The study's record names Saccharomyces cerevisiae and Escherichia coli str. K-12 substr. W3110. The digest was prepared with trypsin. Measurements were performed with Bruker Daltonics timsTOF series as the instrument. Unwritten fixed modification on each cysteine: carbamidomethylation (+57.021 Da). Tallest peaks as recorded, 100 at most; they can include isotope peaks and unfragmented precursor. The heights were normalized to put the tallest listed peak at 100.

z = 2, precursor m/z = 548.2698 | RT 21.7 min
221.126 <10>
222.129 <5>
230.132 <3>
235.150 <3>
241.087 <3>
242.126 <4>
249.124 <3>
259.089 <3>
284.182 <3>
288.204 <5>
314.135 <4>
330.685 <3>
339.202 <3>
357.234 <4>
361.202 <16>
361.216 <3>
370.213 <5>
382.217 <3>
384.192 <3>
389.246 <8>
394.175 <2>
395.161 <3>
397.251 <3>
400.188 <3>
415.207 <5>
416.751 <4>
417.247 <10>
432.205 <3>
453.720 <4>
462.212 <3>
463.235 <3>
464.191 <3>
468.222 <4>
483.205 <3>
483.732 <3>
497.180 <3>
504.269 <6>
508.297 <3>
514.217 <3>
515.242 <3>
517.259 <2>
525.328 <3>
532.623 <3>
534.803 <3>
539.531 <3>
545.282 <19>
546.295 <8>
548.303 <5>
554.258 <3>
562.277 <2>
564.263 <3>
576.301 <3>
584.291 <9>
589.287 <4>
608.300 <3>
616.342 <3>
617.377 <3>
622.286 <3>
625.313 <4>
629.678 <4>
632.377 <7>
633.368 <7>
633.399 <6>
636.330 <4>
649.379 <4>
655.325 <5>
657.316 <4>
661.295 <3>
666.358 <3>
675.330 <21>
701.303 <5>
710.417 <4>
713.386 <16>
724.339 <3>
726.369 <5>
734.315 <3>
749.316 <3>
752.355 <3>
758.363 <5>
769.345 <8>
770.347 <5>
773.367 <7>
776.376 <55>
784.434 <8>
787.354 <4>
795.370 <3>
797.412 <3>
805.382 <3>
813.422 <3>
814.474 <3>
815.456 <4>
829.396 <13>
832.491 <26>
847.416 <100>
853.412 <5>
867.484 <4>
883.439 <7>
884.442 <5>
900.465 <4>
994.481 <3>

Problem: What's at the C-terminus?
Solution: That is arginine (R).

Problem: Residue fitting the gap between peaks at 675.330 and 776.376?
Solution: Gap 101.046: threonine (T), residue mass 101.048.

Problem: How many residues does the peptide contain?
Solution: 9 residues.

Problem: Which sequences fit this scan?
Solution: TFATEEEIR, probability 99%

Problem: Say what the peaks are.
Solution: 288.204 y2 | 417.247 y3 | 546.295 y4 | 675.330 y5 | 776.376 y6 | 847.416 y7 | 994.481 y8 | 249.124 b2 | 657.316 y5-H2O | 758.363 y6-H2O | 829.396 y7-H2O | 415.207 y7-H2O²⁺ | 661.295 b6-H2O | 221.126 a2

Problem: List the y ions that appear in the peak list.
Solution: y2, y3, y4, y5, y6, y7 and y8.

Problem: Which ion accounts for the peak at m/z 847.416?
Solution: m/z 847.416 is labelled y7, which refers to the last 7 residues (ATEEEIR), charge 1+.

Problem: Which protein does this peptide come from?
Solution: Proline--tRNA ligase (proS, Q8X8W2, Escherichia coli), residues 320 to 328.